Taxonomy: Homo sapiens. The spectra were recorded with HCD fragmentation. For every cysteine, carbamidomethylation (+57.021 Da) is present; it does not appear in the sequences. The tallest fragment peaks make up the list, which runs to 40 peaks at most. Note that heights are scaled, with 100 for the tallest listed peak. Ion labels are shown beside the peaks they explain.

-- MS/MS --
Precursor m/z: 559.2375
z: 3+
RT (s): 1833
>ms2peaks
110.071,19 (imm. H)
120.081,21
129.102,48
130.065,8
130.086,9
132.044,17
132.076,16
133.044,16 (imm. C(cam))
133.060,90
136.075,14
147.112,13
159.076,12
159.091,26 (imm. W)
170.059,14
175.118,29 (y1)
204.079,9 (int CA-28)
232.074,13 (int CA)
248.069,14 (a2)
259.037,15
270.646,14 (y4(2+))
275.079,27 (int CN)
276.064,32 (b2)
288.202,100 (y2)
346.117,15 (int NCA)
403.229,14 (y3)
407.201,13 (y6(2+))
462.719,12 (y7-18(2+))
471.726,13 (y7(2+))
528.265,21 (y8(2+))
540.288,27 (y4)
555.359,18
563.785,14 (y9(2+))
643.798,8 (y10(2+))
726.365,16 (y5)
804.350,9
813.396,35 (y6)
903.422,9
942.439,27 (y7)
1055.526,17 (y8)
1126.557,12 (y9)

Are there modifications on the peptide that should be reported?
No reportable modification.

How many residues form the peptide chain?
Its length is 13 residues.

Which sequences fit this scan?
DCNCALESWHDIR (99%)

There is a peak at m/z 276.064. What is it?
The signal at m/z 276.064 corresponds to b2, namely the first 2 residues (DC), charge 1+.